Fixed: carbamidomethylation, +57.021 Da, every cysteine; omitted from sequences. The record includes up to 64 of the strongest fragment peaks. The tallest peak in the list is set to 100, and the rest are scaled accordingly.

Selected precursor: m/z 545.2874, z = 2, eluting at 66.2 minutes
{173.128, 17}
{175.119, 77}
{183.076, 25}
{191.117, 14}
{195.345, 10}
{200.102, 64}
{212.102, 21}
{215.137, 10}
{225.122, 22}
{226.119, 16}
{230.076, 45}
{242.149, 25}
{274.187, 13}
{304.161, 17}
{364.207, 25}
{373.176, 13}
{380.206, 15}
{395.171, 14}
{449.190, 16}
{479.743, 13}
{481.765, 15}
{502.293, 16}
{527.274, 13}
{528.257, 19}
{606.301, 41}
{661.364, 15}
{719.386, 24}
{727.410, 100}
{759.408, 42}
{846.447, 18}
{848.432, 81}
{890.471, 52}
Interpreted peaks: y1 at 175.119 | y2 at 274.187 | y4 at 502.293 | y6 at 727.410 | y6(2+) at 364.207 | y7 at 890.471 | b2 at 200.102 | b2-17 at 183.076 | internal-PQ at 226.119
Peptide call: AQYPQVEVR
Posterior probability: 99%
Protein: UDP-N-acetylmuramoylalanine--D-glutamate ligase (murD, Q9HVZ9); Residues: 50-58; Protein's organism: Pseudomonas aeruginosa; Precursor neutral mass: 1088.560 Da; Order not shown by the fragments: A1-Q2, P4-Q5, V6-E7

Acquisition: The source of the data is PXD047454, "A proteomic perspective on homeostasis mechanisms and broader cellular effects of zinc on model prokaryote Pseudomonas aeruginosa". Origin (species): Pseudomonas aeruginosa PAO1. Experimental condition: material: cells; medium: M9 minimal medium; time: 16 h (mid-log phase). Enzyme: trypsin. Note that the instrument was Q Exactive.